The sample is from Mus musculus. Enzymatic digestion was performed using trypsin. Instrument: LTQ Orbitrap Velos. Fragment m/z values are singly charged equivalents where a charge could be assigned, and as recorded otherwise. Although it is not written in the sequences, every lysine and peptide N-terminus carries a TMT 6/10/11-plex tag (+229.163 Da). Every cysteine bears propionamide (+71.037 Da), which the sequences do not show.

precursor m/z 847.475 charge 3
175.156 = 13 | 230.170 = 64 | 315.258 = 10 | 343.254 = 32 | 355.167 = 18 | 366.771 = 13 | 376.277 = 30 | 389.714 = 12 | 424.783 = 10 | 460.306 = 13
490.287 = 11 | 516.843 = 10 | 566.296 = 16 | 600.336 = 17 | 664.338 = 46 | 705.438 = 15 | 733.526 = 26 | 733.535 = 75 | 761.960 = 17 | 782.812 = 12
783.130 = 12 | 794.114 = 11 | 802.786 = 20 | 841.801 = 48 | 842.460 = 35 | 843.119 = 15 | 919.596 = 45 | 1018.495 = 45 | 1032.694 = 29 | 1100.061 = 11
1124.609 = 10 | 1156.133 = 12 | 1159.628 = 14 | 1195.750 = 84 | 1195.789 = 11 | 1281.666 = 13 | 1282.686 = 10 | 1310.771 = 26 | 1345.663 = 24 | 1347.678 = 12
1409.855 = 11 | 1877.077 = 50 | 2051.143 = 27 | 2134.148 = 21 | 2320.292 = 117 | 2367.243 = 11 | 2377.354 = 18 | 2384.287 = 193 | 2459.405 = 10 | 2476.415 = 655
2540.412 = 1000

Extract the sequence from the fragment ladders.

The precursor's neutral mass is 2539.403 Da, given m/z 847.475 and charge 3+.

y series, read from the C-terminus, starting from water plus a proton (19.018):
y1 376.277: +357.259 = K(+229.16)
y2 733.535: +357.258 = K(+229.16)
y 919.596: +186.061 = maybe W, or A + D, or E + G; order not shown
y 1032.694: +113.098 = L/I
y 1195.750: +163.056 = Y
y 1310.771: +115.021 = D
y 1409.855: +99.084 = V
y 1877.077: +467.222 = a gap, not read here
y 2051.143: +174.066 = C(+71.04)
Mass difference, last y ion to MH+: 489.27 = maybe L/I + M(+15.99), or P + Y, after taking off the terminal +229.16; order not shown

b series | from N-terminus | start H+ (1.007):
b1 343.254: +342.247 = L/I with the terminal +229.16
b2 490.287: +147.033 = M(+15.99)
b3 664.338: +174.051 = C(+71.04)
b 1018.495: +354.157 = a gap, not read here
b 1345.663: +327.168 = a gap, not read here

Joining the ladders at b 1018.495 and y 1409.855: 113.07 = L/I

The steps fix LM[+15.9949]C[354.157 Da]LVDYL[186.061 Da]KK, where a mass stands for residues that they leave open. I and L are not distinguished.

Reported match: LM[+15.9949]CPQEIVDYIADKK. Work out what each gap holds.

The gap of 354.157 is PQE, calculated 354.154.
The gap of 186.061 is AD, calculated 186.064.
Calculated mass 2539.400 Da; observed 2539.403 Da.

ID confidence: 0.99
Matched peaks:
376.277,y1
733.535,y2
424.783,y3++
919.596,y4
460.306,y4++
1032.694,y5
516.843,y5++
1195.750,y6
1310.771,y7
1409.855,y8
705.438,y8++
761.960,y9++
1877.077,y12
2051.143,y13
343.254,b1
490.287,b2
664.338,b3
1018.495,b6
1345.663,b9
600.336,b3-CH4SO
1281.666,b9-CH4SO
315.258,a1
841.801,prec-NH3+++
2540.412,prec
230.170,whole tag